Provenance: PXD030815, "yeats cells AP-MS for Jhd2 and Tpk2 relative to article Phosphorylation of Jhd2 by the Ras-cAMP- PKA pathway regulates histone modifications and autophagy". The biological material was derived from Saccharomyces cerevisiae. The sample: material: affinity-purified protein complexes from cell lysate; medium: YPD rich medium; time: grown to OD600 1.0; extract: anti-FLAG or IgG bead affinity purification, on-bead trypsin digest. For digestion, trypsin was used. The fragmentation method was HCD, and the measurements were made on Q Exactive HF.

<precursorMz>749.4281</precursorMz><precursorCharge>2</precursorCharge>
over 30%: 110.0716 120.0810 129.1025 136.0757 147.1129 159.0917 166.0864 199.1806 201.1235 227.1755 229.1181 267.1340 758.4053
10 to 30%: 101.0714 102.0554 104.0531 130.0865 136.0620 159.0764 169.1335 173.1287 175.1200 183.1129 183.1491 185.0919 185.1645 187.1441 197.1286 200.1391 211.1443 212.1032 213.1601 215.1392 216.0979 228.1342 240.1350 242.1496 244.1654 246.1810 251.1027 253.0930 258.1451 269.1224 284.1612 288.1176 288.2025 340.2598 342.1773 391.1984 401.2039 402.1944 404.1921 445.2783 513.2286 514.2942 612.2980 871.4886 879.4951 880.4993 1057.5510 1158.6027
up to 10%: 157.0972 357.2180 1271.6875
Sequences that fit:
1. LLLTGEIPTDAQVK | 99%
Calculated monoisotopic mass: 1496.8450 Da | Precursor error: -2.2 ppm | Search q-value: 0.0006 | Organism: Saccharomyces cerevisiae | Precursor neutral mass: 1496.842 Da | Termini: one end was not made by the enzyme | Stretches of unproven order: G5-E6, P8-D10, A11-Q12
Labelled peaks: 101.0714 is imm(Q), 102.0554 is imm(E), 129.1025 is y1-H2O, 130.0865 is y1-NH3, 147.1129 is y1, 199.1806 is a2, 227.1755 is b2, 246.1810 is y2, 288.1176 is internal TGE, 340.2598 is b3, 401.2039 is internal LTGE, 445.2783 is y4, 513.2286 is internal PTDAQ, 612.2980 is internal PTDAQV, 758.4053 is y7, 871.4886 is y8, 1057.5510 is y10, 1158.6027 is y11, 1271.6875 is y12